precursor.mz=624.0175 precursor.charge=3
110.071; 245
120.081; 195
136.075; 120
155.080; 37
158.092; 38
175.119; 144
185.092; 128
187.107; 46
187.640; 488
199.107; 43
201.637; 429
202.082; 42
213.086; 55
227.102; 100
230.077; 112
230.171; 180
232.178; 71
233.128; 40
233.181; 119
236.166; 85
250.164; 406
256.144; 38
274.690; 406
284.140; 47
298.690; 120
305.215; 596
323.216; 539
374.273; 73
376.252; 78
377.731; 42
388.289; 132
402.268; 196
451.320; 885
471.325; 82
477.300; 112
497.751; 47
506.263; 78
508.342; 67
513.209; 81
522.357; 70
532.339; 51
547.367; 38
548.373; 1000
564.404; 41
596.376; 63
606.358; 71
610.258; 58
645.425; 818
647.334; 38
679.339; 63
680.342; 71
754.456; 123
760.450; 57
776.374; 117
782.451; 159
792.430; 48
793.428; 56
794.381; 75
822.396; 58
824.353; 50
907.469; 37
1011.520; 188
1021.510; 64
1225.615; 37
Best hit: (tmtpro)-PPPWNDVDPPK(tmtpro) (confidence 99%)
Formula: C75[13C]14H134N16[15N]4O23
Monoisotopic mass: 1869.0282 Da
Mass error: +1.3 ppm
Intensity explained: 57%
Source protein: NADH dehydrogenase [ubiquinone] iron-sulfur protein 2, mitochondrial (NDUFS2, O75306)
Location: 63-73
Measured neutral mass: 1869.031 Da
Assigned peaks:
548.373,y(2)+
451.320,y(1)+
645.425,y(3)+
305.215,tag ion
323.216,y(3)++
274.690,y(2)++
402.268,b(1)+
1011.520,b(6)+
782.451,b(4)+
185.092,DP-CO internal
754.456,a(4)+
230.077,ND internal
471.325,a(2)+
513.209,PWND internal
374.273,a(1)+
596.376,b(3)+
610.258,PPWND internal
760.450,y(4)+
213.086,DP internal
284.140,PW internal
202.082,ND-CO internal
256.144,PW-CO internal
1225.615,b(8)+

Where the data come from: Derived from Homo sapiens. Sample details: material: cells. The digest was prepared with trypsin. Tandem mass spectra were obtained by HCD.